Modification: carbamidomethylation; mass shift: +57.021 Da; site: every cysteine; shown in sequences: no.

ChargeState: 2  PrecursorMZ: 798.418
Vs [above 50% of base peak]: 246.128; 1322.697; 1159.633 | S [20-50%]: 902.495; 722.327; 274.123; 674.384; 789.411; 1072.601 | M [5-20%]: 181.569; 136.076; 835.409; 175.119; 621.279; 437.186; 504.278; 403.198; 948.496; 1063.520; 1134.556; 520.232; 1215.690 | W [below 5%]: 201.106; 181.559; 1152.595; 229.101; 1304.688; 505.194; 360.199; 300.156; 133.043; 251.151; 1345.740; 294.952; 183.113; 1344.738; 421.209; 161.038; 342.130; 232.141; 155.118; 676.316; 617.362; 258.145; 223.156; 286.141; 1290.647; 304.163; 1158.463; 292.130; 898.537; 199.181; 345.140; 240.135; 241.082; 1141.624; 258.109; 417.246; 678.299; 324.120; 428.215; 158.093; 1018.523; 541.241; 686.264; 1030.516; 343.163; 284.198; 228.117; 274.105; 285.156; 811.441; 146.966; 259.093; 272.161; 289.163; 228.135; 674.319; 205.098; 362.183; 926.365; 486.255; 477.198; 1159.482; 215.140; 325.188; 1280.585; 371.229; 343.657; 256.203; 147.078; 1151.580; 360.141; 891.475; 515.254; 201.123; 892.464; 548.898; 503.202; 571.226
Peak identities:
133.043,a1
136.076,immonium Y
158.093,y1-NH3
175.119,y1
183.113,int LS-H2O
201.123,int LS
240.135,int SK(ac)-H2O
246.128,a2
256.203,int K(ac)L-CO
258.145,int SK(ac)
274.123,b2
284.198,int K(ac)L
286.141,int LDG
304.163,y2
371.229,int SK(ac)L
403.198,int YSK(ac)-H2O
417.246,y3
421.209,int YSK(ac)
437.186,b3
486.255,int SK(ac)LD
504.278,y4
617.362,y5
674.384,y6
676.316,b5-H2O
789.411,y7
902.495,y8
1072.601,y9
1141.624,y10-H2O
1159.633,y10
1304.688,y11-H2O
1322.697,y11
Matches: {"CIYSK(ac)LDGLSLER": "90%"}
Modifications: acetylation on K5
Molecular formula: C69H114N18O23S
Calculated monoisotopic mass: 1594.8025 Da
Protein: U3 small nucleolar RNA-associated protein 25 (UTP25, P40498)
Location: 688-700
Protein's organism: Saccharomyces cerevisiae
Observed mass: 1594.821 Da
Residues whose order the peaks leave open: C1-I2

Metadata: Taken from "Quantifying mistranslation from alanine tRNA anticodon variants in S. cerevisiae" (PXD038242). Sample source (organism): Saccharomyces cerevisiae. Sample conditions: material: cells; medium: medium lacking leucine and uracil. The protease here was trypsin. Mass spectrometer: Orbitrap Eclipse. Fragmentation method: HCD.